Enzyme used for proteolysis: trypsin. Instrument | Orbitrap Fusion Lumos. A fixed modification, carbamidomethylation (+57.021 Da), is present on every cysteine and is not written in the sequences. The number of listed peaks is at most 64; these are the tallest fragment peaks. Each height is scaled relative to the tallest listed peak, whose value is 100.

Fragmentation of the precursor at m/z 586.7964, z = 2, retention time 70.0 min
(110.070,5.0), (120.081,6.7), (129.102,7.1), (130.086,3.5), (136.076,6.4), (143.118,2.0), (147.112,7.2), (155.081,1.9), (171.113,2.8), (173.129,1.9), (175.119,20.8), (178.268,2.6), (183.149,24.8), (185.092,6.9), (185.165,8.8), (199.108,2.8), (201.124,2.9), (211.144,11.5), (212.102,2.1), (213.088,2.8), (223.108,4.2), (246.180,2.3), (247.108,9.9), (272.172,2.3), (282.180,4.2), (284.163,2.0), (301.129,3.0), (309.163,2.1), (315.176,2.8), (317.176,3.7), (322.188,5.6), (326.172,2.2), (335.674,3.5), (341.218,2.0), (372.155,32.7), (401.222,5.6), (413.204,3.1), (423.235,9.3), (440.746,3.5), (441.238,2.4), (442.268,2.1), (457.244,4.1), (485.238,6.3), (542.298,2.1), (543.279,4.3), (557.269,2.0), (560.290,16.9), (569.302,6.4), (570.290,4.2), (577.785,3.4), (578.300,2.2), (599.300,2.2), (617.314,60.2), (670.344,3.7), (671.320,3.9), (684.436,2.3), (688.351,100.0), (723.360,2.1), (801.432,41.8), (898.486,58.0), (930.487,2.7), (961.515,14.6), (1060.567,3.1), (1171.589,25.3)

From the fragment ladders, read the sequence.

The precursor m/z of 586.7964 at charge 2+ translates to a neutral mass of 1171.578 Da.

With water plus a proton (19.018) as the starting point, the y ladder from the C-terminus reads:
y1 175.119: +156.101 = R
y2 322.188: +147.069 = F
y3 423.235: +101.047 = T
y4 560.290: +137.055 = H
y5 617.314: +57.024 = G
y6 688.351: +71.037 = A
y7 801.432: +113.081 = L/I
y8 898.486: +97.054 = P
From the last y ion to the whole peptide (MH+): 274.10 = a gap consistent with H + H

b ladder from the N-terminus, baseline proton = 1.007:
b? 372.155: +371.148 = a stretch that the mass alone does not identify
b? 485.238: +113.083 = L/I

These singly charged ions give only part of the sequence: <gap 274.10>PLAGHTFR. I and L are not distinguished.

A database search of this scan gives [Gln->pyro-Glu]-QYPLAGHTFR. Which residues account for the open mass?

Gap 274.10 -> [Gln->pyro-Glu]-QY (274.095)
Total: 1171.577 Da calculated, 1171.578 Da from the precursor.

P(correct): 99%
Annotated peaks: Imm-H 110.07, Imm-F 120.08, Imm-Y 136.08, y1+ 175.12, int(PL-CO) 183.15, int(PL) 211.14, a2+ 247.11, int(PLA) 282.18, y5++ 309.16, y2+ 322.19, y6-H2O++ 335.67, b3+ 372.16, y7++ 401.22, y3+ 423.24, y8-H2O++ 440.75, y8-NH3++ 441.24, a4+ 457.24, b4+ 485.24, y4+ 560.29, precursor-H2O++ 577.79, y5-H2O+ 599.30, y5+ 617.31, y6-H2O+ 670.34, y6-NH3+ 671.32, y6+ 688.35, y7+ 801.43, y8+ 898.49